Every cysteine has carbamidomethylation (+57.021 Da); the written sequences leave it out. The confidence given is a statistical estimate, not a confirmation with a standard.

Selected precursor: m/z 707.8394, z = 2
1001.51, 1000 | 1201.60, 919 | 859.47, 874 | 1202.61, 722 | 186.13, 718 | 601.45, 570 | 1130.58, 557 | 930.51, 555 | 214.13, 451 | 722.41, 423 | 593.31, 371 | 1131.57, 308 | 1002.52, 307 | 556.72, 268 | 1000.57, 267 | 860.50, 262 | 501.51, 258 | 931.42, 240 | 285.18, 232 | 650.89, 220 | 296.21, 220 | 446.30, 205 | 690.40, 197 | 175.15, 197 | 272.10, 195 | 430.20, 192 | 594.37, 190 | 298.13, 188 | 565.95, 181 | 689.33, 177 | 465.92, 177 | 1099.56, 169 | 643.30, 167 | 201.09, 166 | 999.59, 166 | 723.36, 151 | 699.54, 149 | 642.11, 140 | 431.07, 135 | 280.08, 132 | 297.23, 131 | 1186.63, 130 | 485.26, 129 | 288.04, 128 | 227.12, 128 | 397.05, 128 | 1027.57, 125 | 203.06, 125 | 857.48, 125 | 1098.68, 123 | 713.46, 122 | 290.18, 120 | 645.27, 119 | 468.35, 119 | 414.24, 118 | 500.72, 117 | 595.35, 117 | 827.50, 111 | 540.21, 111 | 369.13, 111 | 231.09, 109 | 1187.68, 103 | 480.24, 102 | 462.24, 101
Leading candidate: NVAEAAHEFGVDR [0.99]
Modifications: none
Molecular formula: C60H91N19O21
Monoisotopic mass: 1413.6637 Da
Precursor mass error: +0.4 ppm
Explained intensity: 68%
Observed mass: 1413.664 Da
Stretches of unproven order: G10-V11
Fragment annotation: 175.15: y1, 290.18: y2, 446.30: y4, 593.31: y5, 722.41: y6, 859.47: y7, 430.20: y7++, 930.51: y8, 465.92: y8++, 1001.51: y9, 501.51: y9++, 1130.58: y10, 565.95: y10++, 1201.60: y11, 601.45: y11++, 650.89: y12++, 214.13: b2, 285.18: b3, 414.24: b4, 485.26: b5, 468.35: b5-NH3, 186.13: a2, 594.37: y5 isotope, 723.36: y6 isotope, 860.50: y7 isotope, 931.42: y8 isotope, 1002.52: y9 isotope, 1131.57: y10 isotope, 1202.61: y11 isotope

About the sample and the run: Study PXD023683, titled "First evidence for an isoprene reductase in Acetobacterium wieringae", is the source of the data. An anaerobic enrichment culture dominated by Acetobacterium wieringae (with a minor Comamonas sp.) was grown on H2/bicarbonate with or without isoprene to find proteins involved in isoprene reduction to methylbutene. Label-free comparative metaproteomics of replicate cultures from both conditions was combined with metagenome-assembled genomes. Experimental condition: organism: enrichment culture (Acetobacterium wieringae and Comamonas sp.); material: cells; medium: H2/bicarbonate minimal medium; treatment: isoprene; time: 10 days. The proteins were cleaved with trypsin. Spectra from Orbitrap Fusion Lumos, fragmentation method HCD. Fragment tolerance: 0.5 m/z.